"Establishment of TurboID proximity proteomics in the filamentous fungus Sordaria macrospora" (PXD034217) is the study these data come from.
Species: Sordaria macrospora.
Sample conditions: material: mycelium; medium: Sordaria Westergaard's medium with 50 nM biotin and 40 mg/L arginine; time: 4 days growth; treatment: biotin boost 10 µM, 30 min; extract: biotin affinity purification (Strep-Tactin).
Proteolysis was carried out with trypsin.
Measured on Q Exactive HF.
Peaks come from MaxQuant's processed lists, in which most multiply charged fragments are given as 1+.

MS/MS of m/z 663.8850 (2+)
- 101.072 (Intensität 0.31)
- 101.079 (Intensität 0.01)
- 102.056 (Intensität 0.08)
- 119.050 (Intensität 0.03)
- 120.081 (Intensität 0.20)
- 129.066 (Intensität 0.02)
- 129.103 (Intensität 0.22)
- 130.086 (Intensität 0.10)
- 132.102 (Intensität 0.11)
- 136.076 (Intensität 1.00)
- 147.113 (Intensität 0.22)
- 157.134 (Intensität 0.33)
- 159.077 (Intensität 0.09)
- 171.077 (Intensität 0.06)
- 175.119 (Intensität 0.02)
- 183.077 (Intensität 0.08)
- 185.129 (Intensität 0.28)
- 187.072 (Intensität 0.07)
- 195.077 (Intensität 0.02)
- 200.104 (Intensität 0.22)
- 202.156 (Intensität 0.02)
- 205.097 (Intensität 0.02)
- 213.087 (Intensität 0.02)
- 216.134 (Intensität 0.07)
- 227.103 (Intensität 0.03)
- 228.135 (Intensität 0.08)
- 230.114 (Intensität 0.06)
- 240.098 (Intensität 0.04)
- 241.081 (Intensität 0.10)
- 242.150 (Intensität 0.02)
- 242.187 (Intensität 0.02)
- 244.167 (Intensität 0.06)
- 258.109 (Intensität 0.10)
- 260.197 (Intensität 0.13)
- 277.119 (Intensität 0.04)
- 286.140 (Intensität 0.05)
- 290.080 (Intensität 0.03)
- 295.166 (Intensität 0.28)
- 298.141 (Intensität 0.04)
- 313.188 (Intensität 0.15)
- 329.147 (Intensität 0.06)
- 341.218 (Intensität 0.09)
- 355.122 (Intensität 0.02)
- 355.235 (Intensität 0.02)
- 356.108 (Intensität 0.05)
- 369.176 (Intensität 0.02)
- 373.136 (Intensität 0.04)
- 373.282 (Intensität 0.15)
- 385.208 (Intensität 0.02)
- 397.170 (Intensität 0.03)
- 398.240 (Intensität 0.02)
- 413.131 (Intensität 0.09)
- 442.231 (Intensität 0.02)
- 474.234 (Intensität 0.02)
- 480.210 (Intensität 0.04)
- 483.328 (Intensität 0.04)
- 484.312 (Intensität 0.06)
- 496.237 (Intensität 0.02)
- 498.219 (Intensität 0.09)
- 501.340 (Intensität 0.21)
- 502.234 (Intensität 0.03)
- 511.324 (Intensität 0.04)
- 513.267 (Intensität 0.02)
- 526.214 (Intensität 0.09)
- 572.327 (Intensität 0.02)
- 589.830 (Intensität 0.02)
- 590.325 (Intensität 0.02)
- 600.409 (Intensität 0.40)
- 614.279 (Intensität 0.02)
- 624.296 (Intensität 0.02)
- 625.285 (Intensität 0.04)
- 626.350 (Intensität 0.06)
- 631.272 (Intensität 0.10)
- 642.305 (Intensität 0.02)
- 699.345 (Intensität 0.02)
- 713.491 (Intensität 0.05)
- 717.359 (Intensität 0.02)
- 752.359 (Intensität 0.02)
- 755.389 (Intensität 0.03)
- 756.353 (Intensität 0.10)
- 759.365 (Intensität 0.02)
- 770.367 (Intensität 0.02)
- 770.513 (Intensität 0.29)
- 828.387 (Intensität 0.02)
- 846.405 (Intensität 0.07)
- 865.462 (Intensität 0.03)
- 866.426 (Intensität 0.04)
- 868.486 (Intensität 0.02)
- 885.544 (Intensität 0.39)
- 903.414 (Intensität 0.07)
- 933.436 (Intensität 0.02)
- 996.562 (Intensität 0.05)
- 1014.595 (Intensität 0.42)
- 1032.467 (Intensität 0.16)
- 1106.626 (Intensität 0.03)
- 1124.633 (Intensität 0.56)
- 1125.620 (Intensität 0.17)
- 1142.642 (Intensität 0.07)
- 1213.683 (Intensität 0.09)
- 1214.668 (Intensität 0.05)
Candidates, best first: {"IAQEDGIVQLIK": "99%"}
Precursor mass error: -0.0 ppm
Matched intensity: 54%
Bonds covered: 11 of 11
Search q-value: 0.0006
Protein: Biotin carboxylase (SMACR_09567, A0A8S8ZG96)
Protein's organism: Sordaria macrospora
Termini: one end was not made by the enzyme
Peak annotations: y10-H2O 1124.63, y5 600.41, y8 885.54, a2 157.13, imm Q 101.07, y7 770.51, b2 185.13, y1 147.11, internal-AQ 200.10, y1-H2O 129.10, y4 501.34, y10-NH3 1125.62, y3 373.28, b3 313.19, y2 260.20, internal-QE 258.11, y1-NH3 130.09, y11 1213.68, internal-IVQ 341.22, imm E 102.06, internal-VQ 228.14, y10 1142.64, y4-NH3 484.31, internal-QE-CO 230.11, internal-AQE 329.15, y6 713.49, internal-DGI 286.14, internal-QED 373.14, y4-H2O 483.33, internal-QE-H2O 240.10, internal-QL 242.15, internal-QLI 355.24, b6 614.28, internal-GIVQ 398.24, y2-H2O 242.19, internal-DGIV 385.21, b4 442.23